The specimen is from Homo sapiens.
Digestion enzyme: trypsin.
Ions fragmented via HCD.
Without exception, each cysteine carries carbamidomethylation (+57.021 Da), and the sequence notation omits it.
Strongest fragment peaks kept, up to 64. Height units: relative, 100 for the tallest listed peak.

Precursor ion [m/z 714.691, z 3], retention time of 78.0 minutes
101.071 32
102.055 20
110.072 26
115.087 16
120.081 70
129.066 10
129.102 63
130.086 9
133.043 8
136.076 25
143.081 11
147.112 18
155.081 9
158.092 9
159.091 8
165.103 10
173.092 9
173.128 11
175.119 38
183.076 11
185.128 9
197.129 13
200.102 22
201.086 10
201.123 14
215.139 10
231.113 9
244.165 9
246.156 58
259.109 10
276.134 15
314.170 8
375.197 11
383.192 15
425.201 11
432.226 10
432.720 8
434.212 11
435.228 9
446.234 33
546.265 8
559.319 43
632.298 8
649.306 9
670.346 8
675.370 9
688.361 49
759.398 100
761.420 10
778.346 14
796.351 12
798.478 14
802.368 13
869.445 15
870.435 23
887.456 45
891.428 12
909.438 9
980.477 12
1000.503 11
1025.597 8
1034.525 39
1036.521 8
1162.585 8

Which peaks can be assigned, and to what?
* 101.071 = Imm-Q
* 102.055 = a_1
* 110.072 = Imm-H
* 120.081 = Imm-F
* 158.092 = y_1-NH3
* 173.092 = int(AE-CO)
* 175.119 = y_1
* 183.076 = int(AE-H2O)
* 185.128 = int(IA)
* 200.102 = int(AQ)
* 201.086 = int(AE)
* 246.156 = y_2
* 276.134 = int(QF)
* 314.170 = int(EIA)
* 375.197 = y_3
* 434.212 = b_4-H2O
* 435.228 = y_8-H2O 2+
* 446.234 = y_4
* 559.319 = y_5
* 649.306 = b_6-H2O
* 670.346 = y_6-H2O
* 688.361 = y_6
* 759.398 = y_7
* 778.346 = b_7-H2O
* 796.351 = b_7
* 869.445 = y_8-H2O
* 870.435 = y_8-NH3
* 887.456 = y_8
* 891.428 = b_8-H2O
* 909.438 = b_8
* 980.477 = b_9
* 1034.525 = y_9
* 1162.585 = y_10

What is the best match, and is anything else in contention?
EGKHSQEIAQFQAELAEAR
Match probability: 99%

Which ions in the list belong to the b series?
b7, b8 and b9.

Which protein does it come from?
Golgin subfamily A member 3 (GOLGA3, Q08378), residues 1244 to 1262.